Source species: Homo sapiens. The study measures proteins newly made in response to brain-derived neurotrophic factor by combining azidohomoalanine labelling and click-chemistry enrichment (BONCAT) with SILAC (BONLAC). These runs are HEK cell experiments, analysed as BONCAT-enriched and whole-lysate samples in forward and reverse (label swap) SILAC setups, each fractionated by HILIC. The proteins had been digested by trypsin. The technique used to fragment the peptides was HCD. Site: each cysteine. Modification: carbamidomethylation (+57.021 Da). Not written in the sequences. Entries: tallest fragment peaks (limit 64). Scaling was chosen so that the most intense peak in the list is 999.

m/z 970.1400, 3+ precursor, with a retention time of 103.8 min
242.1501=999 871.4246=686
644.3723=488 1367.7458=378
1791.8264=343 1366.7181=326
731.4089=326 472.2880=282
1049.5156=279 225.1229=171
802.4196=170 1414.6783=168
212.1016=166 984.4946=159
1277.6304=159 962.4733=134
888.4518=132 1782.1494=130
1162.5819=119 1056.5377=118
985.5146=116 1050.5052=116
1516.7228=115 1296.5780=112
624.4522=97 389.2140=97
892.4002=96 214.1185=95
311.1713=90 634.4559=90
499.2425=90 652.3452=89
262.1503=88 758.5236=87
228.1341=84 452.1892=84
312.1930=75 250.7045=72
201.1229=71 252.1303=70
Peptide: IQFGPNVNFVFETHDLSCASPATISR picked at isotope +1 (35%); or IQFGPNVN(deam)FVFETHDLSCASPATISR (30%); or IQFGPN(deam)VNFVFETHDLSCASPATISR (20%)
Protein match: Cytoplasmic dynein 2 heavy chain 1 (DYNC2H1, Q8NCM8)
Location: 2084-2109
Labelled peaks (first sequence): internal LS 201.1229 | internal PN 212.1016 | internal NV 214.1185 | b2-17 225.1229 | b2 242.1501 | y2 262.1503 | internal PNV 311.1713 | b3 389.2140 | y6 644.3723 | y7 731.4089 | y9 962.4733 | y10 1049.5156 | y11 1162.5819 | y12 1277.6304 | y13 1414.6783 | y16 1791.8264